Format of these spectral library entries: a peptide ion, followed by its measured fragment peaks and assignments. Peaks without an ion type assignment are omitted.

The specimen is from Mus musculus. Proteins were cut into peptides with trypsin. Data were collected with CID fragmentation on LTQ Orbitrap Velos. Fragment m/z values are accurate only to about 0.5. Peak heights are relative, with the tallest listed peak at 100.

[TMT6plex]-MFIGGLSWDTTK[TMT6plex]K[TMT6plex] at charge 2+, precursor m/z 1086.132
361.3 -- 11 <b1> / 508.3 -- 24 <b2> / 621.4 -- 20 <b3> / 678.3 -- 18 <b4> /
735.4 -- 20 <b5> / 834.6 -- 14 <y3> / 848.5 -- 18 <b6> / 898.7 -- 14 <b12(2+)> /
906.1 -- 29 <y12(2+)> / 935.6 -- 85 <y4> / 936.5 -- 27 <y4 M+1> / 1050.6 -- 18 <y5> /
1077.3 -- 16 <prec-H2O(2+)> / 1236.6 -- 100 <y6 or b9> / 1323.7 -- 45 <y7> / 1493.7 -- 16 <y9> /
1550.9 -- 56 <y10> / 1551.9 -- 13 <y10 M+1> / 1664.0 -- 14 <y11> / 1810.9 -- 12 <y12>
ID confidence: 99%

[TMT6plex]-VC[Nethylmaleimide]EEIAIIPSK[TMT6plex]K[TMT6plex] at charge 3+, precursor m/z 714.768
376.2 -- 33 <y1> / 459.2 -- 52 <y4(2+)> / 515.9 -- 21 <y5(2+)> / 664.7 -- 21 <y8(2+)> /
705.6 -- 55 <b10(2+)> / 815.4 -- 24 <b4> / 884.0 -- 63 <b11(2+)> / 907.5 -- 16 <y11(2+)> /
917.6 -- 100 <y4> / 918.5 -- 20 <y4 M+1> / 928.4 -- 16 <b5> / 999.4 -- 39 <b6> /
1112.5 -- 41 <b7> / 1225.6 -- 20 <b8>
ID confidence: 99%